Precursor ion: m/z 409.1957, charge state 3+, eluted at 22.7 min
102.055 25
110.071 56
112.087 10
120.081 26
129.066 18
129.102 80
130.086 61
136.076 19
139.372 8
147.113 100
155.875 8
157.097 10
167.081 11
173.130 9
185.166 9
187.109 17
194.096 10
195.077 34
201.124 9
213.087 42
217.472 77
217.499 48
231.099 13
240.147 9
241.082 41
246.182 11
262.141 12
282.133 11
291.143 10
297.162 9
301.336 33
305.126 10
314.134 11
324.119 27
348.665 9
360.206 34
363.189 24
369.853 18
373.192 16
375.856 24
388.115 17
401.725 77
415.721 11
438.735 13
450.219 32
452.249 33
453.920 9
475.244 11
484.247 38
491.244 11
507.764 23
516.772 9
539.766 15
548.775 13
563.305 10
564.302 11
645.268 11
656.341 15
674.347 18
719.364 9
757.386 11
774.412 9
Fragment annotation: 102.055 = a1, 112.087 = Imm-R-NH3, 129.102 = y1-H2O, 130.086 = y1-NH3, 147.113 = y1, 231.099 = a2, 241.082 = b2-H2O, 262.141 = y2, 360.206 = y6²⁺, 363.189 = y3, 388.115 = b3-H2O, 401.725 = y7-H2O²⁺, 450.219 = y4, 452.249 = y8-CH4SO²⁺, 475.244 = y8-H2O²⁺, 484.247 = y8²⁺, 516.772 = y9-CH4SO²⁺, 539.766 = y9-H2O²⁺, 548.775 = y9²⁺, 563.305 = y5, 645.268 = b5-H2O
Interpretation: EEM(+15.99)TRLSTDK, probability 99%
Modifications: oxidation on M3; Molecular formula: C48H84N14O21S; Calculated mass: 1224.5656 Da; Share of listed intensity explained: 47%; Backbone bonds with an ion: 8 of 9; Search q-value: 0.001; Protein: V-type proton ATPase subunit C 1 (Atp6v1c1, Q9Z1G3); Protein's organism: Mus musculus; Neutral mass: 1224.565 Da

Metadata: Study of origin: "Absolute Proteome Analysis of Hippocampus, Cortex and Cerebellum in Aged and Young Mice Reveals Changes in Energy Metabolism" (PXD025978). Organism of origin: Mus musculus. Experimental condition: strain: C57BL/10J; extract: SDS lysate, MED FASP LysC and trypsin digest. For digestion, trypsin was used. Recorded with HCD fragmentation (instrument: Q Exactive HF).